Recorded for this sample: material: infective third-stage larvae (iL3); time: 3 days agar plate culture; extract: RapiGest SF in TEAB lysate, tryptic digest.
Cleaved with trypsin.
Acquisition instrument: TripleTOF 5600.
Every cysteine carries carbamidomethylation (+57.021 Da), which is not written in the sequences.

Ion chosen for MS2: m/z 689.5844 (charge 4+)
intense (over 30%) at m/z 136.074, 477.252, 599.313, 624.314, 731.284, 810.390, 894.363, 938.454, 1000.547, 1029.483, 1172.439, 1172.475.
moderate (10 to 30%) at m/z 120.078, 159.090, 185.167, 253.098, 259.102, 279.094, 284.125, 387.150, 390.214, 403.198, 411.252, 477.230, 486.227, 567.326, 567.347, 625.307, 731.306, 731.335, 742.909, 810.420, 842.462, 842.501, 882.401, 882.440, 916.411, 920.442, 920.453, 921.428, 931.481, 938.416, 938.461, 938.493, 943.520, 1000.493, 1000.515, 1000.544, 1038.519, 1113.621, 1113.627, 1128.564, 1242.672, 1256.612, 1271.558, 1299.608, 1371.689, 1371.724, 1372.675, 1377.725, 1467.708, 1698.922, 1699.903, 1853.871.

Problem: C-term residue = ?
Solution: Arginine, symbol R.

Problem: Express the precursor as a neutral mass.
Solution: 2754.308 Da. Working: subtract the proton mass 1.00728 from the m/z, then multiply by 4.

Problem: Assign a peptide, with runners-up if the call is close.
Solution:
1. HDSIYDYYDVLEEIGTGAFGVVHR: 99%

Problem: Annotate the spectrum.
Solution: y(3) +VHR (411.252), y(5) +GV (567.326), y(8) +GAF (842.462), y(9) +T (943.520), y(10) +G (1000.544), y(11) +I (1113.621), y(12) +E (1242.672), y(13) +E (1371.689), y(14)++ +L (742.909), y(16) +DV (1698.922), y(17)++ +Y (931.481), b(2) +HD (253.098), b(6) (731.306), b(7) +Y (894.363), b(9) +YD (1172.439), imm. F (120.078), imm. Y (136.074)

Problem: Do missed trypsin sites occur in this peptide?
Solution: None present.

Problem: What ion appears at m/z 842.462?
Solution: Peak at m/z 842.462, assigned y(8): the last 8 residues (GAFGVVHR), charge 1+.

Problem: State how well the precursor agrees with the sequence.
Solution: The deviation from the calculated m/z of 689.5804 is +5.8 ppm.

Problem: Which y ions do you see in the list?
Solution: y3, y5, y8, y9, y10, y11, y12, y13, y14, y16 and y17.